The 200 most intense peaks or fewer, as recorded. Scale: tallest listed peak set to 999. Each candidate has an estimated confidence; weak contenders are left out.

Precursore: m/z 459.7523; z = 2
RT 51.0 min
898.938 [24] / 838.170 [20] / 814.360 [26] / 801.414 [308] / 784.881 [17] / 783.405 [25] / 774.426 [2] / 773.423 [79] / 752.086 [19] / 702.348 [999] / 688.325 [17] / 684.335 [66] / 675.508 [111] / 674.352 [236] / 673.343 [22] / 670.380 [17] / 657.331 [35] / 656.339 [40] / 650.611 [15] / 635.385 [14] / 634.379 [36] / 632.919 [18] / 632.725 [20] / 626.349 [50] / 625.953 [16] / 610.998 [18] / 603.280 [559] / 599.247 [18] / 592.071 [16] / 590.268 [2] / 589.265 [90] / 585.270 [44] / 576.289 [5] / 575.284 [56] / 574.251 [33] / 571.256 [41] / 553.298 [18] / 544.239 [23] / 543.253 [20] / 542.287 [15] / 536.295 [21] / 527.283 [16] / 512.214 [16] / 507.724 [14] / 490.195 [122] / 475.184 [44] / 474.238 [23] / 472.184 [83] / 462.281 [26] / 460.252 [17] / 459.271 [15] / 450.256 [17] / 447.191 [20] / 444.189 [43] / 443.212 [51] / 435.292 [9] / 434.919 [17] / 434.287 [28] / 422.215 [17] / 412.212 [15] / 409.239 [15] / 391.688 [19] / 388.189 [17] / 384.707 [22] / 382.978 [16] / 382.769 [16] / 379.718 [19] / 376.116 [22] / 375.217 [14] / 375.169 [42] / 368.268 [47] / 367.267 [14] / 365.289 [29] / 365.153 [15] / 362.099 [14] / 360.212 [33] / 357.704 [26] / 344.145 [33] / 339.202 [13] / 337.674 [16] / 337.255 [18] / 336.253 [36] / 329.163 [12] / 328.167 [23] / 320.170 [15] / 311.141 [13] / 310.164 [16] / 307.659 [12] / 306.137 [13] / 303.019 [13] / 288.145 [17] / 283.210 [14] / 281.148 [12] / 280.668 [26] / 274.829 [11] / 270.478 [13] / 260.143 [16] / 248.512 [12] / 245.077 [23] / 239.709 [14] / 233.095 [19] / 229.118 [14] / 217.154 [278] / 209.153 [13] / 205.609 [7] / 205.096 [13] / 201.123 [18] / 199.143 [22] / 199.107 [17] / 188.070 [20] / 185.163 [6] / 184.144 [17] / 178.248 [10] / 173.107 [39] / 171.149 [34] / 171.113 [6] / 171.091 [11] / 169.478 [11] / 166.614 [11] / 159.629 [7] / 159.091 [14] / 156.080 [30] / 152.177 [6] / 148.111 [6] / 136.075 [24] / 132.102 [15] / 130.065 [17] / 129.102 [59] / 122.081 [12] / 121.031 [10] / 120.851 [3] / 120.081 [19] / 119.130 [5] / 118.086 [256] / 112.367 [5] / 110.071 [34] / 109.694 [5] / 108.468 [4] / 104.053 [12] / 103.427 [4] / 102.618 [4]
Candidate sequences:
  KMDDIVVV: 99%
Modified residues: none | Elemental formula: C40H71N9O13S | Monoisotopic mass: 917.4892 Da | Precursor mass error: +0.9 ppm | Bond coverage: 6 of 7 | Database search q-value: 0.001 | Taxon: Homo sapiens | Measured neutral mass: 917.490 Da
Labelled peaks: 104.053 -> M immonium; 118.086 -> y(1); 199.143 -> y(2)-H2O; 201.123 -> internal DI-CO; 217.154 -> y(2); 229.118 -> internal DI; 260.143 -> b(2); 344.145 -> internal DDI; 362.099 -> internal MDD; 375.169 -> b(3); 443.212 -> internal DDIV; 472.184 -> b(4)-H2O; 475.184 -> internal MDDI; 490.195 -> b(4); 575.284 -> a(5); 576.289 -> a(5)+i; 585.270 -> b(5)-H2O; 603.280 -> b(5); 674.352 -> a(6); 684.335 -> b(6)-H2O; 702.348 -> b(6); 773.423 -> a(7); 774.426 -> a(7)+i; 783.405 -> b(7)-H2O; 801.414 -> b(7)

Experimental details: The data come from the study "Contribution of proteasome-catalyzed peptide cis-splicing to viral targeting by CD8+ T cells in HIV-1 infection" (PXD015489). The sample was prepared from Homo sapiens. Proteolytic digestion was not part of the sample preparation. Which instrument? Orbitrap Fusion Lumos.